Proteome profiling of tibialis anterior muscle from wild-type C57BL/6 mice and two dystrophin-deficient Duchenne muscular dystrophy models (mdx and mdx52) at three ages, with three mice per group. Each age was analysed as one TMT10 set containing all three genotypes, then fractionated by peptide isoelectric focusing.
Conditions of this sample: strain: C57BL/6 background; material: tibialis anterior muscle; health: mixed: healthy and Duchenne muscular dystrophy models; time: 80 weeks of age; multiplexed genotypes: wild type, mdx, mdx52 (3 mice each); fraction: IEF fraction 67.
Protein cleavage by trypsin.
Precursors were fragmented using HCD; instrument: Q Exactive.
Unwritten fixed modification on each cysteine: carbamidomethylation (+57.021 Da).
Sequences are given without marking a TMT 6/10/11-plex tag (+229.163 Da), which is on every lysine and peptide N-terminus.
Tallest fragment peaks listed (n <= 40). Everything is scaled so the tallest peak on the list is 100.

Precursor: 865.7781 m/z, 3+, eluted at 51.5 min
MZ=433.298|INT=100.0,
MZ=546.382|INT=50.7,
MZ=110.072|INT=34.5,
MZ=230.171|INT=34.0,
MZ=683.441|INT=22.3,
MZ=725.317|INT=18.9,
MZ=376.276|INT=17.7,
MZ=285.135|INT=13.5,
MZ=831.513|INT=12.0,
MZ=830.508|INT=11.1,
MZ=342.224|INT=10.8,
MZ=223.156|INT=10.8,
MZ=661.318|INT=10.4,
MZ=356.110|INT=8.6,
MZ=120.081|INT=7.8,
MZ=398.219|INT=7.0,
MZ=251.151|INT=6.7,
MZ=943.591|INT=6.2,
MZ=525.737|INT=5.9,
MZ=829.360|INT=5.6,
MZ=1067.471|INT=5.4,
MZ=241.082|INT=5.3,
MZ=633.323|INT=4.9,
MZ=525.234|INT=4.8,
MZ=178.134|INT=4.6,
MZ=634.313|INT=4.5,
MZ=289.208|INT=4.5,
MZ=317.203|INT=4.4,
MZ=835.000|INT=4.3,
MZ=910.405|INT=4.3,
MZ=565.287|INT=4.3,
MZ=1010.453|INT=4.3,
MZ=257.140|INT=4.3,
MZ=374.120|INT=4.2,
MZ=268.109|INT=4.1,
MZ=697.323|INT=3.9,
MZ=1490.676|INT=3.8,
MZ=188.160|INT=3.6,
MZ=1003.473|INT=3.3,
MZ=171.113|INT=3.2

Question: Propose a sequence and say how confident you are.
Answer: SM[Oxidation]TCPSTGLEEDVLFHIGK
Confidence: 99%

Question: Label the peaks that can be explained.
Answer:
m/z 110.072: imm H
m/z 120.081: imm F
m/z 171.113: int(GL)
m/z 223.156: int(HI-CO)
m/z 230.171: intact tag
m/z 251.151: int(HI)
m/z 257.140: int(FH-CO)
m/z 285.135: int(FH)
m/z 289.208: a1
m/z 317.203: b1
m/z 342.224: y4^2
m/z 356.110: int(EED-H2O)
m/z 374.120: int(EED)
m/z 376.276: y1
m/z 398.219: int(LFH)
m/z 433.298: y2
m/z 546.382: y3
m/z 565.287: b3
m/z 661.318: b4-CH4SO
m/z 683.441: y4
m/z 697.323: a4
m/z 725.317: b4
m/z 830.508: y5
m/z 943.591: y6
m/z 1003.473: b8-CH4SO
m/z 1010.453: b7
m/z 1067.471: b8